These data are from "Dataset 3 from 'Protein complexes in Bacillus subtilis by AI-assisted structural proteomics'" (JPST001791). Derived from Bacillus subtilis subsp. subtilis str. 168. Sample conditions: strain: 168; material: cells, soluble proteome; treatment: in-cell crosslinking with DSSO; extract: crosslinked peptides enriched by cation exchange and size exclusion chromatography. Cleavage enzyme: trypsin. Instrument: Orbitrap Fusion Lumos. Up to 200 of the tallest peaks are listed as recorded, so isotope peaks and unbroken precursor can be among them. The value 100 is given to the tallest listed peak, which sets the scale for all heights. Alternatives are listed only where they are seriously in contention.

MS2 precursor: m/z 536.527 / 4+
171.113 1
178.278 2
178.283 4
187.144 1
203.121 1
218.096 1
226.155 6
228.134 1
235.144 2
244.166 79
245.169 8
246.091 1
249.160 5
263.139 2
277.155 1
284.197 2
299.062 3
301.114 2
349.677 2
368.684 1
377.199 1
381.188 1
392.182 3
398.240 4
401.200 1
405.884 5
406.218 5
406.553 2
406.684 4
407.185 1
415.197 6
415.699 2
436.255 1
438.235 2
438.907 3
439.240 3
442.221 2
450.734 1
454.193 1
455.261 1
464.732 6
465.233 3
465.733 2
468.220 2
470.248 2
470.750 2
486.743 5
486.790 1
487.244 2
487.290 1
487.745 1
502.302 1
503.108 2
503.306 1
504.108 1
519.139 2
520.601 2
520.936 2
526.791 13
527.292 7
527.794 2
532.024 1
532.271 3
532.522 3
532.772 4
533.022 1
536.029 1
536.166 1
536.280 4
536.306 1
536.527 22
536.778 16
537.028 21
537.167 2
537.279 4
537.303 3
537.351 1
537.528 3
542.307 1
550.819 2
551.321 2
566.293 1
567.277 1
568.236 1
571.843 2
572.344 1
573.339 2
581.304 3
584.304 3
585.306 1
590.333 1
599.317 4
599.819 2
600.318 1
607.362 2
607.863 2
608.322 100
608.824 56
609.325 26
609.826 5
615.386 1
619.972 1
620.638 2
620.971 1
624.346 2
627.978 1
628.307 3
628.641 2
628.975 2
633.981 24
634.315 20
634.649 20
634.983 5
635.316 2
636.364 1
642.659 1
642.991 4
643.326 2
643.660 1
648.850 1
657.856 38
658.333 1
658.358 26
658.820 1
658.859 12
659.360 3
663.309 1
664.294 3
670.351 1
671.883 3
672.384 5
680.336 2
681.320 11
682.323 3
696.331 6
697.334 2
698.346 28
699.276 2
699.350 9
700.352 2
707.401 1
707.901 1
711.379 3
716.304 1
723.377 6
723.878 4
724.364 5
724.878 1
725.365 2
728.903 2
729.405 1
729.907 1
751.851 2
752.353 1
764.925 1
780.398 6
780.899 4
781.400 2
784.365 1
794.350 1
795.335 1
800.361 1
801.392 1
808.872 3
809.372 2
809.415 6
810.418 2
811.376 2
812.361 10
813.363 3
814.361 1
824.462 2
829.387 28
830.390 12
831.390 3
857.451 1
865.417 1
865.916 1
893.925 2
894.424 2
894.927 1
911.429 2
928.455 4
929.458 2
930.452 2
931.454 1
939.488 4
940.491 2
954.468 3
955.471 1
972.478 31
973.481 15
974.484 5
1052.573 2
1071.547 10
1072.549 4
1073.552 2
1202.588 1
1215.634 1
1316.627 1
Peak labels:
244.166,y2 +PK
624.346,y5 +HKD
711.379,y6 +S
824.462,y7 +L
939.488,y8 +D
470.248,y8 2+
1052.573,y9 +L
526.791,y9 2+
1215.634,y10 +Y
608.322,y10 2+
405.884,y10 3+
657.856,y11 2+ +V
438.907,y11 3+
723.377,y12 2+ +M
780.398,y13 2+ +N
520.601,y13 3+
930.452,y16 2+ +NGE
620.638,y16 3+
465.733,y16 4+
658.333,y17 3+ +I
171.113,b2 +LG
284.197,b3 +I
398.240,b4 +N
455.261,b5 +G
584.304,b6 +E
698.346,b7 +N
829.387,b8 +M
928.455,b9 +V
633.981,b17 3+
226.155,y2-H2O
235.144,y4-H2O 2+
599.317,y10-H2O 2+
648.850,y11-H2O 2+
438.235,b5-NH3
566.293,b6-H2O
567.277,b6-NH3
680.336,b7-H2O
681.320,b7-NH3
811.376,b8-H2O
812.361,b8-NH3
911.429,b9-NH3
670.351,a7
801.392,a8
532.024,precursor-H2O 4+
532.271,precursor-NH3 4+
536.527,precursor 4+
218.096,internal NM-CO
228.134,internal IN
246.091,internal NM
249.160,internal YL-CO
263.139,internal VY
277.155,internal YL
301.114,internal NGE
381.188,internal HKD
392.182,internal YLD
468.220,internal SHKD
245.169,y2 iso1
406.218,y10 3+ iso1
406.553,y10 3+ iso2
439.240,y11 3+ iso1
470.750,y8 2+ iso1
520.936,y13 3+ iso1
527.292,y9 2+ iso1
527.794,y9 2+ iso2
532.522,precursor-NH3 4+ iso1
532.772,precursor-NH3 4+ iso2
533.022,precursor-NH3 4+ iso3
536.778,precursor 4+ iso1
537.028,precursor 4+ iso2
537.279,precursor 4+ iso3
585.306,b6 iso1
599.819,y10-H2O 2+ iso1
600.318,y10-H2O 2+ iso2
608.824,y10 2+ iso1
609.325,y10 2+ iso2
609.826,y10 2+ iso3
620.971,y16 3+ iso1
634.315,b17 3+ iso1
634.649,b17 3+ iso2
634.983,b17 3+ iso3
658.358,y11 2+ iso1
658.859,y11 2+ iso2
659.360,y11 2+ iso3
682.323,b7-NH3 iso1
699.350,b7 iso1
700.352,b7 iso2
723.878,y12 2+ iso1
780.899,y13 2+ iso1
781.400,y13 2+ iso2
813.363,b8-NH3 iso1
814.361,b8-NH3 iso2
830.390,b8 iso1
831.390,b8 iso2
929.458,b9 iso1
940.491,y8 iso1
Leading candidate: LGINGENMVYLDLSHKDPK
Posterior probability: 99%
Competing matches: nothing close
Modified residues: none; Chemical formula: C94H151N25O30S; Calculated monoisotopic mass: 2142.0779 Da; Matched intensity: 74%; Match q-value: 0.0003; Taxon: Bacillus subtilis; Neutral mass: 2142.079 Da